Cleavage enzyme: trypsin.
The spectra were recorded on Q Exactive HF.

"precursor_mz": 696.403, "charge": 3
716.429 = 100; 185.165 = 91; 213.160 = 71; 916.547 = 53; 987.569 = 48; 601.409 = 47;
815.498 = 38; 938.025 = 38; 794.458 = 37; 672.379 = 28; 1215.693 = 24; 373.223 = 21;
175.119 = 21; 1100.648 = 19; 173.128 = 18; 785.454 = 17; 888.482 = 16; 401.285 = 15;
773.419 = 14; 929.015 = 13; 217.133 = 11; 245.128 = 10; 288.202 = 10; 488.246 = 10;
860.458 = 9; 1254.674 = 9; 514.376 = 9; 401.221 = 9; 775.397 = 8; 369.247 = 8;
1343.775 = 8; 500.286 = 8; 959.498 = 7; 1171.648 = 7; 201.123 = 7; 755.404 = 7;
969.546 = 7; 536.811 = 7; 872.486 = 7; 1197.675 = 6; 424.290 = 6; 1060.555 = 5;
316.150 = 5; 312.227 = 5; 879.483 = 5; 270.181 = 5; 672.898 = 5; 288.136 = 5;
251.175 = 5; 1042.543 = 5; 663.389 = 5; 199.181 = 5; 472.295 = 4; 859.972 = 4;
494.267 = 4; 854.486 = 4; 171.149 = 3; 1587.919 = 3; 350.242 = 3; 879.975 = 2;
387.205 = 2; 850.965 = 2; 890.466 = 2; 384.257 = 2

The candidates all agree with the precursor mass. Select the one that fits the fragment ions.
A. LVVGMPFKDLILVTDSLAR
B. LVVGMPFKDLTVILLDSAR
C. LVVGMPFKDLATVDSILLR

Option C, LVVGMPFKDLATVDSILLR. b and y ions matched: 15 for A, 15 for B and 23 for C.

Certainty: 0.99
Identified fragments: 175.119: y1 +R; 288.202: y2 +L; 401.285: y3 +L; 514.376: y4 +I; 601.409: y5 +S; 716.429: y6 +D; 815.498: y7 +V; 916.547: y8 +T; 987.569: y9 +A; 1100.648: y10 +L; 1215.693: y11 +D; 1343.775: y12 +K; 1587.919: y14 +PF; 794.458: y14 2+; 859.972: y15 2+ +M; 888.482: y16 2+ +G; 938.025: y17 2+ +V; 213.160: b2 +LV; 312.227: b3 +V; 369.247: b4 +G; 500.286: b5 +M; 494.267: b9 2+; 1171.648: b11 +LA; 384.257: y3-NH3; 1197.675: y11-H2O; 663.389: y12-H2O 2+; 785.454: y14-H2O 2+; 850.965: y15-H2O 2+; 879.483: y16-H2O 2+; 879.975: y16-NH3 2+; 929.015: y17-H2O 2+; 854.486: b8-H2O; 1254.674: b12-H2O; 185.165: a2; 472.295: a5; 173.128: int(TV-CO); 201.123: int(TV); 217.133: int(PF-CO); 245.128: int(PF); 288.136: int(VGM); 316.150: int(TVD); 373.223: int(PFK); 387.205: int(VVGM); 488.246: int(PFKD)